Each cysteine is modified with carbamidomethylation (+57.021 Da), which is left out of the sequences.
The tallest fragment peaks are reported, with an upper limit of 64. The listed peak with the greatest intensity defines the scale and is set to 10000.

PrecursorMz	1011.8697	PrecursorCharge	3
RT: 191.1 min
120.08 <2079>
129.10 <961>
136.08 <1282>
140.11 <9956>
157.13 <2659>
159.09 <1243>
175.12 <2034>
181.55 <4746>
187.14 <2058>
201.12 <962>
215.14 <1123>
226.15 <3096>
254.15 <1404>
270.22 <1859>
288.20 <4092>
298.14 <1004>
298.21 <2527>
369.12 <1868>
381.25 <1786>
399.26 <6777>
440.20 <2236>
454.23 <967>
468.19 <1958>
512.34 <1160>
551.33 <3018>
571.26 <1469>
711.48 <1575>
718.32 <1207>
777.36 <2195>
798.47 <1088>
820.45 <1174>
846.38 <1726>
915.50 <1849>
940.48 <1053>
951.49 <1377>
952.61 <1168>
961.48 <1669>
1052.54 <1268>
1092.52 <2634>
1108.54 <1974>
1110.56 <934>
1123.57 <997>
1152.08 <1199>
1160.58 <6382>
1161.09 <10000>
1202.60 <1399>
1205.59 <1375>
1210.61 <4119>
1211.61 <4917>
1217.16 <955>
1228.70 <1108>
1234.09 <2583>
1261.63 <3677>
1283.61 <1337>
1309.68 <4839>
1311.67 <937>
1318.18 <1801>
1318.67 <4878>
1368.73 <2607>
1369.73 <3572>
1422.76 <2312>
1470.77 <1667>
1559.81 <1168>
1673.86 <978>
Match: TLK[Propionyl]LTTPTYGDLNHLVSATMSGVTTSLR
Probability: 0.90
Other contenders: none in contention
Modifications: propionylation on K3
Formula: C132H221N35O44S
Calculated mass: 3032.5852 Da
Protein: Tubulin beta-6 chain (TUBB6, Q9BUF5)
Location: 214-241
Taxon: Homo sapiens
Precursor neutral mass: 3032.587 Da
Interpreted peaks: 136.08 imm. Y; 175.12 y1; 187.14 a2; 215.14 b2; 288.20 y2; 381.25 b3-H2O; 399.26 b3; 512.34 b4; 820.45 y8; 951.49 y9; 1052.54 y10; 1123.57 y11; 1160.58 y22^2+; 1161.09 y22^2+ M+1; 1210.61 y12; 1211.61 y12 M+1; 1261.63 y24^2+; 1309.68 y13; 1318.18 y25^2+; 1318.67 y25^2+ M+1; 1422.76 y14; 1559.81 y15; 1673.86 y16

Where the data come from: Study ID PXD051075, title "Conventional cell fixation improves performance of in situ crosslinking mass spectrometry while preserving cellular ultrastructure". Species in the dataset: Escherichia coli and Homo sapiens. Sample conditions: strain: A549; material: cells; treatment: no fixation; dose: 1 mM labeling reagent; time: 30 min labeling; medium: Ham's F-12K with 10% FBS. Digestion protease: trypsin. The mass spectrometer used was Orbitrap Eclipse, with HCD as the fragmentation method.